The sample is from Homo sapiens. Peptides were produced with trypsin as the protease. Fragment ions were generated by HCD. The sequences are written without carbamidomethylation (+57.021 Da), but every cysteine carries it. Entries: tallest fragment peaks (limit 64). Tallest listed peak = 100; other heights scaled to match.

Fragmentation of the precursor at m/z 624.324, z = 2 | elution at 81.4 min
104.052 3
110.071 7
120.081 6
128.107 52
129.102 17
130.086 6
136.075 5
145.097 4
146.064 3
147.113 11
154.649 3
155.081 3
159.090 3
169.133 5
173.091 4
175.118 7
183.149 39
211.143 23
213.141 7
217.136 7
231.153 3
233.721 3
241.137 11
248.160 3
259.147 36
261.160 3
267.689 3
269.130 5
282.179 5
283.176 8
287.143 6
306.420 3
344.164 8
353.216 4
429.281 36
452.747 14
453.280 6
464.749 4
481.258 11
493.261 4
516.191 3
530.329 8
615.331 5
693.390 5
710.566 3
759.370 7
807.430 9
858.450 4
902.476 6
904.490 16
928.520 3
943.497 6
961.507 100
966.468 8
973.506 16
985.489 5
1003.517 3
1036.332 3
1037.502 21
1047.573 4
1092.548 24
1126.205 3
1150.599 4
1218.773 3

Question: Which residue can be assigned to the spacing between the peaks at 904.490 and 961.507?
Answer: Gap 57.017: glycine (G), residue mass 57.021.

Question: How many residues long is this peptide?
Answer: Residue count: 11.

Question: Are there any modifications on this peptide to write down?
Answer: Yes, specifically acetylation on the N-terminus.

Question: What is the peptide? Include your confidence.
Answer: (ac)-IMGPNYTPGKK
Conf.: 99%

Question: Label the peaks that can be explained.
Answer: 147.113 [y1], 429.281 [y4], 530.329 [y5], 693.390 [y6], 807.430 [y7], 904.490 [y8], 452.747 [y8^2+], 961.507 [y9], 481.258 [y9^2+], 1092.548 [y10], 287.143 [b2], 344.164 [b3], 129.102 [y1-H2O], 130.086 [y1-NH3], 943.497 [y9-H2O], 269.130 [b2-H2O], 128.107 [a1], 259.147 [a2], 155.081 [internal GP], 283.176 [internal PGK], 104.052 [imm. M], 136.075 [imm. Y]